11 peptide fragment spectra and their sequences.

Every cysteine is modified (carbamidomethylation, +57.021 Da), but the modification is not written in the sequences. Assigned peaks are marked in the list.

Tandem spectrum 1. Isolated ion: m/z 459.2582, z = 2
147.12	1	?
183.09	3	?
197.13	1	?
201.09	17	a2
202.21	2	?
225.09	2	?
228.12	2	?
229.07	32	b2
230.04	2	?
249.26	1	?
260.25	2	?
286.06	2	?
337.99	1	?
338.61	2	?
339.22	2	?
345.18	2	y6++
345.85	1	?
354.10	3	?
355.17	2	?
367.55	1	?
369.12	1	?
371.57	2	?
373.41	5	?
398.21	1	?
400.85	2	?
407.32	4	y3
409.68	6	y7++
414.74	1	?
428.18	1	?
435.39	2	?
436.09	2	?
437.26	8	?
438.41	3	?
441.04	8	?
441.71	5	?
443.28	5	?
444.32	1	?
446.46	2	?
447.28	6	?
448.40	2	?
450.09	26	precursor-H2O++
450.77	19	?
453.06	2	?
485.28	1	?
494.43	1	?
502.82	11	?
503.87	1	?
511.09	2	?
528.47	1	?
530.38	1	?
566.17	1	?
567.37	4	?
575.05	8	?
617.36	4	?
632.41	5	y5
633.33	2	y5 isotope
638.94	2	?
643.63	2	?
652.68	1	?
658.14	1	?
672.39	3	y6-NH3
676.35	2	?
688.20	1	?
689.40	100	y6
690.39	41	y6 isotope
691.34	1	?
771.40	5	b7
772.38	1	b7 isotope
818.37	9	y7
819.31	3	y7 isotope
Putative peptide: VEGPQFLK (confidence 0.95)
PTMs: none
Organism: Ceratopteris richardii

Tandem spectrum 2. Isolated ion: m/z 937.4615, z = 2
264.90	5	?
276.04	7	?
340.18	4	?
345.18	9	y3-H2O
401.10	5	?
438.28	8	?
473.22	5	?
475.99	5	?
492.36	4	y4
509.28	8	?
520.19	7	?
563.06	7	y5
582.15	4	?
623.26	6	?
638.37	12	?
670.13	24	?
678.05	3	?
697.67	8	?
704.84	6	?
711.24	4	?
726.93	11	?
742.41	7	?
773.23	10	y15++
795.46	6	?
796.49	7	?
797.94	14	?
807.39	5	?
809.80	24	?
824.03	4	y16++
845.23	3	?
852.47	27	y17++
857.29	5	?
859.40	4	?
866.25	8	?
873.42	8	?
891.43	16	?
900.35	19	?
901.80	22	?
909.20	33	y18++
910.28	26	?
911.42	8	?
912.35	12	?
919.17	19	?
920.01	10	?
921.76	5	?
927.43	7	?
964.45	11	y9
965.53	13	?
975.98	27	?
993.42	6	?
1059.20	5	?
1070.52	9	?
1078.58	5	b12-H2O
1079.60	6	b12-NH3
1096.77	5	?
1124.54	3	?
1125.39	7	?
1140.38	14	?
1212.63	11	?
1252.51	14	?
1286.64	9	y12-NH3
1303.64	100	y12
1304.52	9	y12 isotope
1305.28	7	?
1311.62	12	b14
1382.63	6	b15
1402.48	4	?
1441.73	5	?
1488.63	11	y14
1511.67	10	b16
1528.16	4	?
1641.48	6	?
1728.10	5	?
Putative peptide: GLGTGGKPELGEQSAEESK (confidence 0.99)
PTMs: none

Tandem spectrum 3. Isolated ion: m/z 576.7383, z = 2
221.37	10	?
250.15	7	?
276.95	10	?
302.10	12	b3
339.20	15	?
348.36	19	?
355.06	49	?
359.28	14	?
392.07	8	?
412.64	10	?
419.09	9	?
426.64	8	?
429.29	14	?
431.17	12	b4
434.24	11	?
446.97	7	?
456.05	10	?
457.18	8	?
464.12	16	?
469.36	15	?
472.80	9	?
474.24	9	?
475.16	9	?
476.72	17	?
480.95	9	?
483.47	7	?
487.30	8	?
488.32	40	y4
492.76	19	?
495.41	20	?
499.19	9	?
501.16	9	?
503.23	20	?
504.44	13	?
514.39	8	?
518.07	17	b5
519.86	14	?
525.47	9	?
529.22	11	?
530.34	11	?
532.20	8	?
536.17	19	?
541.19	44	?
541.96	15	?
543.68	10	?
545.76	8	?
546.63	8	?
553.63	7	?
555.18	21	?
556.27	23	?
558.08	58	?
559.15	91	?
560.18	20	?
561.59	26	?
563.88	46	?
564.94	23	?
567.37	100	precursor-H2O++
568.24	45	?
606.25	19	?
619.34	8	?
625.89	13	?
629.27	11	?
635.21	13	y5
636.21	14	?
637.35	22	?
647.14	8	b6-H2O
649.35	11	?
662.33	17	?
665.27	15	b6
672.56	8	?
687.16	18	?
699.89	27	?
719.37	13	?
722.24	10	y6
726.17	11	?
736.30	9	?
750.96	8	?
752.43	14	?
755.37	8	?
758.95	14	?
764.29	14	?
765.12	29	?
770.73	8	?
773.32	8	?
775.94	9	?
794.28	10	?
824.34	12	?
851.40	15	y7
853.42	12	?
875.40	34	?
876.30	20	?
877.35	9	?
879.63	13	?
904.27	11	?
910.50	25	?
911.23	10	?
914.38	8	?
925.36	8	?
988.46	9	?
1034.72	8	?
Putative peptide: DGEESFPDEK (confidence 0.90)
PTMs: none

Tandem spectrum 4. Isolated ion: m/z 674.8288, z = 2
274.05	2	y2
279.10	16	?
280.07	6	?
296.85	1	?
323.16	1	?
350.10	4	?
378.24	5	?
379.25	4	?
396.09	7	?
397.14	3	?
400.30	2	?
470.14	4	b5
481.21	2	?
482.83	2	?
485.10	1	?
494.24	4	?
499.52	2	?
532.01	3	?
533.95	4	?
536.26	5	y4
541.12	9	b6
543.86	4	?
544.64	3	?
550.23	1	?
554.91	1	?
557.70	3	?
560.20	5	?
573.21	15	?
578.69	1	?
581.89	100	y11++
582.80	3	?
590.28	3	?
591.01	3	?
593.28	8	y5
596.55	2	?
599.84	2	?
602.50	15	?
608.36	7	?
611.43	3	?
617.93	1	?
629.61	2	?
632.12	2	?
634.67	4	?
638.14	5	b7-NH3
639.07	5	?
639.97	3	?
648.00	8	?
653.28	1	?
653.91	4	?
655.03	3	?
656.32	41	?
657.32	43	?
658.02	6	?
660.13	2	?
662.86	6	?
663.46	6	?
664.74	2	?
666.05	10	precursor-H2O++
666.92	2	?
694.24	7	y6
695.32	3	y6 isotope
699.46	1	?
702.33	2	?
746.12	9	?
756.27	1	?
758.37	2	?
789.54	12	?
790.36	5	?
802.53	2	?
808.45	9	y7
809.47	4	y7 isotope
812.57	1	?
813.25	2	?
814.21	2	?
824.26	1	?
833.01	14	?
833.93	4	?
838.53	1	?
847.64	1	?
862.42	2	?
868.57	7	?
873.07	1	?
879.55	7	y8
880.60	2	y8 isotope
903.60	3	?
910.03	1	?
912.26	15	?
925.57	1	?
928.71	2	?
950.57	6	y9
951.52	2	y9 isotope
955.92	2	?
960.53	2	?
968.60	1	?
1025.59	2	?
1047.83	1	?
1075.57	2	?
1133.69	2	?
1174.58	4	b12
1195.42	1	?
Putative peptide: ADPDAANTGYVVR (confidence 0.99)
PTMs: none
Organism: Ceratopteris richardii

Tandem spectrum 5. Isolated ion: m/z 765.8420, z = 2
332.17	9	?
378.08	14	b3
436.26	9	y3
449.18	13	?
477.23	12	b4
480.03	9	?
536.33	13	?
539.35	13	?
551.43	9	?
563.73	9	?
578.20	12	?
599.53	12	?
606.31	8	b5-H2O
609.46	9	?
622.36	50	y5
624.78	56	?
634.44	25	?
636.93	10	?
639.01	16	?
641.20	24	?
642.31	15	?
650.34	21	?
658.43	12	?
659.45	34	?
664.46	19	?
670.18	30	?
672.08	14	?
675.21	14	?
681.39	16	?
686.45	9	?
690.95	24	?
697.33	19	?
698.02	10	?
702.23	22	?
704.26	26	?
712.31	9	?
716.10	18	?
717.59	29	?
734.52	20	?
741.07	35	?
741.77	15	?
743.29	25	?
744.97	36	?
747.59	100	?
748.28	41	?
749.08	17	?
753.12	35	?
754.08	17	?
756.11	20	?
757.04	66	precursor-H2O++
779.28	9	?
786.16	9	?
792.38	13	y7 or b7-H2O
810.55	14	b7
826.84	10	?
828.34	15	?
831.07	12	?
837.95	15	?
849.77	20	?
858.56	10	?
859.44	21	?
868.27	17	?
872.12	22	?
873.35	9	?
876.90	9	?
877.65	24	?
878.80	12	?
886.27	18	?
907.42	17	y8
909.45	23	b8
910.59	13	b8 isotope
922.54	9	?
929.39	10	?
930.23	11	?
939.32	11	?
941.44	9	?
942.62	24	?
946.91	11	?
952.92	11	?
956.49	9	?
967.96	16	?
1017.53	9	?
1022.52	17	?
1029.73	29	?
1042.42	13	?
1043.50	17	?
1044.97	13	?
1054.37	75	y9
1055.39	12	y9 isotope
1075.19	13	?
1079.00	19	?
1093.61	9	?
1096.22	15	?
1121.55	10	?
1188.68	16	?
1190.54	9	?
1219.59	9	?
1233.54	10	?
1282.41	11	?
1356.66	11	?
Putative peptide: YDVVFDAVGECEK (confidence 0.99)
PTMs: only the fixed ones
Organism: Ceratopteris richardii

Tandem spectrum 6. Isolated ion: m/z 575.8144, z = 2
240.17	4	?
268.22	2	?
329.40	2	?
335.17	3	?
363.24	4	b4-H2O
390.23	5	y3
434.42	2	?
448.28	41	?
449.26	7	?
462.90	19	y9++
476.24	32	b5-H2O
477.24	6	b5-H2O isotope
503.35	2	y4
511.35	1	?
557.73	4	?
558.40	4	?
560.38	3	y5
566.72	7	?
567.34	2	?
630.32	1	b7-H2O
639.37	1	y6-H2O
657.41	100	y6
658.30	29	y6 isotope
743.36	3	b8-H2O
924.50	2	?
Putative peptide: EPGPLPGINTR (confidence 0.99)
PTMs: none
Organism: Ceratopteris richardii

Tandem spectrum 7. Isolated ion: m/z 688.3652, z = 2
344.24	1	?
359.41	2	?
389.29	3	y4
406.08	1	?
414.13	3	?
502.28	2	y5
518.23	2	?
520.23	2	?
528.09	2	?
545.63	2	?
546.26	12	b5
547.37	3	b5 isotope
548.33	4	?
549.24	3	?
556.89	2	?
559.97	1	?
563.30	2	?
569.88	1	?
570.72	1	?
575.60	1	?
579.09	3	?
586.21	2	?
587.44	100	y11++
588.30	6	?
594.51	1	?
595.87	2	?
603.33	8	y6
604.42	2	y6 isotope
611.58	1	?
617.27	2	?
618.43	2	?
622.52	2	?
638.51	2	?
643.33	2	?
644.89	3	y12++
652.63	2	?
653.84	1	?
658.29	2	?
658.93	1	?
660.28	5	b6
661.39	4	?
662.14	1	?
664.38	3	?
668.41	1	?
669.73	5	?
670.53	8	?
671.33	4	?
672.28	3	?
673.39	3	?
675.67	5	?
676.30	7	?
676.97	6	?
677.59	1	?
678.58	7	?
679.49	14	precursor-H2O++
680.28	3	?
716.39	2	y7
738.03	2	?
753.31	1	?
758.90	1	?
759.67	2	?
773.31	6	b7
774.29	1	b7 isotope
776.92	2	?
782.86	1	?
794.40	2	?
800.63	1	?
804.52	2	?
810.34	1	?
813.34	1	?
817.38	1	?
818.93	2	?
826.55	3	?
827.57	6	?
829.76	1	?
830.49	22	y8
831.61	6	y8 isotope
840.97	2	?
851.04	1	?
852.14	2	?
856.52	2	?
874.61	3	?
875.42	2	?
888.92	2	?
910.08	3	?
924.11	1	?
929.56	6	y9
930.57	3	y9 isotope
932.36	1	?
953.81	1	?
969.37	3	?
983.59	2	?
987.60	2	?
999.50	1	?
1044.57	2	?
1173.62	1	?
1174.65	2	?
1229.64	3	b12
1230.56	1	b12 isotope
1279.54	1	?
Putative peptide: SDPFVNLTIGGQK (confidence 0.99)
PTMs: none

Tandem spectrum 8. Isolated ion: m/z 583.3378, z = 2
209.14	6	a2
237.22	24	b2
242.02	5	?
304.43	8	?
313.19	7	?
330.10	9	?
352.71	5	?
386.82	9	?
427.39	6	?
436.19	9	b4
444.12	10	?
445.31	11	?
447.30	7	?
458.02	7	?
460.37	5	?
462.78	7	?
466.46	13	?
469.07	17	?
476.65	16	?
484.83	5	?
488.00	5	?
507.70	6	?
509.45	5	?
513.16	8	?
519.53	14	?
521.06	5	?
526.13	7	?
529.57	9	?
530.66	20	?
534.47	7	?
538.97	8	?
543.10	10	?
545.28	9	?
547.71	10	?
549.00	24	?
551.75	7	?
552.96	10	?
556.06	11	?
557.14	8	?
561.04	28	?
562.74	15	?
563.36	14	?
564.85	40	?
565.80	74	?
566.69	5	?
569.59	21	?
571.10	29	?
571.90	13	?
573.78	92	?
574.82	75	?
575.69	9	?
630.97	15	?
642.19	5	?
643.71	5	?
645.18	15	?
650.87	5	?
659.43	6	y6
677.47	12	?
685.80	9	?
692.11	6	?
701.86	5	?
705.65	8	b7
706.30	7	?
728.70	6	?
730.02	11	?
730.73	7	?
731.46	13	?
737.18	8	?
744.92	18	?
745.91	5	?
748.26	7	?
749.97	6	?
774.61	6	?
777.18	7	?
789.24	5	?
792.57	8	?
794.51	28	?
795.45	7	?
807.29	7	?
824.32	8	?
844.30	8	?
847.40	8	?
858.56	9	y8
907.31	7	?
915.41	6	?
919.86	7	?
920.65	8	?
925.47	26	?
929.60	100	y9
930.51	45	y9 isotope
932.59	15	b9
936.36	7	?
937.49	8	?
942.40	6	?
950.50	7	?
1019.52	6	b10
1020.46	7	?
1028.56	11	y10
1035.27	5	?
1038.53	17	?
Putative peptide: HVAQAVVNLSK (confidence 0.99)
PTMs: none
Organism: Ceratopteris richardii

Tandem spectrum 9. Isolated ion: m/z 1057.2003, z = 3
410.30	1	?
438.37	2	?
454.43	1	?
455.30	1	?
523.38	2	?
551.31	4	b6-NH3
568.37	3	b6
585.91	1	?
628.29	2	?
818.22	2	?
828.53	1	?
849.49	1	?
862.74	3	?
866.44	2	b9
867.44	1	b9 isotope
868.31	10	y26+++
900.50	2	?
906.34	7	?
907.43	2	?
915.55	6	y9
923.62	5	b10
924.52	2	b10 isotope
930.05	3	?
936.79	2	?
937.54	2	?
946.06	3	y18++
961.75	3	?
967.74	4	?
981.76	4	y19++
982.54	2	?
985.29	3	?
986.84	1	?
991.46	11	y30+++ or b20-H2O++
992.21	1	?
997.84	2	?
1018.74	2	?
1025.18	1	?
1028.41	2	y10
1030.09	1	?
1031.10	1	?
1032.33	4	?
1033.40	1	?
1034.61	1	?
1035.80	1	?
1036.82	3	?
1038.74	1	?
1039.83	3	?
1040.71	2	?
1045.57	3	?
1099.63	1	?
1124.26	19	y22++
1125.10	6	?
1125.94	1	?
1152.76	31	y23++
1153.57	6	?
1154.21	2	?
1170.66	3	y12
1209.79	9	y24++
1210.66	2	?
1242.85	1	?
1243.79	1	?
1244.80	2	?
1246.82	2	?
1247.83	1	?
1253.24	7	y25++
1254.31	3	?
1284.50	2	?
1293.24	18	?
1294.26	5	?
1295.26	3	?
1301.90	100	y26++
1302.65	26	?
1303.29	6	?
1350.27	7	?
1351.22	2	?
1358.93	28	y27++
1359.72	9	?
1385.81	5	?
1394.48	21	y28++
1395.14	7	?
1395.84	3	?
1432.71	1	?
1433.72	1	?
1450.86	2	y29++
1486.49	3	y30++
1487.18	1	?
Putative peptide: VVAIANPSNGPSTAQQSDYVAAISSLHSATGR (confidence 0.99)
PTMs: none
Organism: Ceratopteris richardii

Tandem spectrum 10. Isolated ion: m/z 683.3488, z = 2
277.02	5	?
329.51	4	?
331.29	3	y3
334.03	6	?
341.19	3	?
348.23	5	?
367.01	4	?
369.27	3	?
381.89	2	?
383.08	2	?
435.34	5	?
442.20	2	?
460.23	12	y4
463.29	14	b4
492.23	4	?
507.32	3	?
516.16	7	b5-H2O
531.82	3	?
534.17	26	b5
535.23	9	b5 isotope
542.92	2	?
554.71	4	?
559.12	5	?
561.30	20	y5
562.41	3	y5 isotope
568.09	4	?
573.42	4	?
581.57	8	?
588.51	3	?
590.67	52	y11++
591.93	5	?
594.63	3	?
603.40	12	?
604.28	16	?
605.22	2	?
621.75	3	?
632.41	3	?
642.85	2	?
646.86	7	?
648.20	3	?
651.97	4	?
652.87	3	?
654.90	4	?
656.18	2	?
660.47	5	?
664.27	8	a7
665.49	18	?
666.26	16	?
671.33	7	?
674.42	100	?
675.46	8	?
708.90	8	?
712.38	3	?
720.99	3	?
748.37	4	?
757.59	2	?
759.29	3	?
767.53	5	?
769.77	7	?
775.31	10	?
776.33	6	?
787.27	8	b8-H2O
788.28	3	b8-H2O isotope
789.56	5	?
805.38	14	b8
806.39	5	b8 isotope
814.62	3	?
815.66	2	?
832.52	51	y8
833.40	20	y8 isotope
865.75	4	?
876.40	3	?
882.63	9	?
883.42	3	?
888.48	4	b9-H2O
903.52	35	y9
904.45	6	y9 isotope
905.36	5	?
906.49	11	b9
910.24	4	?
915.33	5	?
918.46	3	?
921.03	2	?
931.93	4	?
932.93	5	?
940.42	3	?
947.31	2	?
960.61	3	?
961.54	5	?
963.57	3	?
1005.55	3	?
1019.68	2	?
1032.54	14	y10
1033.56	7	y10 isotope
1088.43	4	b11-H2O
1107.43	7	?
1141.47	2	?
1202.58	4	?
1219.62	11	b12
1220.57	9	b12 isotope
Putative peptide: GEFEAGTLTEALK (confidence 0.99)
PTMs: none
Organism: Ceratopteris richardii

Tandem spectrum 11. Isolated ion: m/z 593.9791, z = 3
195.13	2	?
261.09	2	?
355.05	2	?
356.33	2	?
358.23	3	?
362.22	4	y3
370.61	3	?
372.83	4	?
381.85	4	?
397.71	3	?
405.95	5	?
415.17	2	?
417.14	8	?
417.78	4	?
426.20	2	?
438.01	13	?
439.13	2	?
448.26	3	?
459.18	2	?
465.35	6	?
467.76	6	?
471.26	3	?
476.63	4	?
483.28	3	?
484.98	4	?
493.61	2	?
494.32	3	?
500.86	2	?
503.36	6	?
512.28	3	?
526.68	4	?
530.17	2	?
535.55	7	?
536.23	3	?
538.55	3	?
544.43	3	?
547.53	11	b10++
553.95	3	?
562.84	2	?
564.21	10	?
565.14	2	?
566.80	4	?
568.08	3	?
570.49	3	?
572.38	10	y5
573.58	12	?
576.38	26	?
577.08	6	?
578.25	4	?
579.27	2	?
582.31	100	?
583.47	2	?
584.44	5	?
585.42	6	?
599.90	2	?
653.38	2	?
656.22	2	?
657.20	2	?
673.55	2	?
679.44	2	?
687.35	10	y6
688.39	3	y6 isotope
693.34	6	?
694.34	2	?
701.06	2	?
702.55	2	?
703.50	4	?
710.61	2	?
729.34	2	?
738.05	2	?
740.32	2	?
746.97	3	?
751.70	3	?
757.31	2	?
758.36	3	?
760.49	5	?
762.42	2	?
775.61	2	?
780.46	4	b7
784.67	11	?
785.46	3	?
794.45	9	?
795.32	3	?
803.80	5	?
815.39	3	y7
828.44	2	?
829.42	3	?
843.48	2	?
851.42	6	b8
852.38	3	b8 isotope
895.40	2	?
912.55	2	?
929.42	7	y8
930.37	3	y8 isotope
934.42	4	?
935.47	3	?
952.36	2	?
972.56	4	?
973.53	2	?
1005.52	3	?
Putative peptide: HLVVETTANQDPLTNK (confidence 0.99)
PTMs: none
Organism: Ceratopteris richardii

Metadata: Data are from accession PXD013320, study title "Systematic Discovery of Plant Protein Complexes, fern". The sample was prepared from Ceratopteris richardii. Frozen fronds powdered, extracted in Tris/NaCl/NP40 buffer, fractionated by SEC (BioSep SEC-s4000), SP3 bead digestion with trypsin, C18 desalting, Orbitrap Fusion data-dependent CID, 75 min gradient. The protease here was trypsin. The mass spectrometer used for acquisition was Orbitrap Fusion. MS2 resolution: low (0.5 m/z tolerance).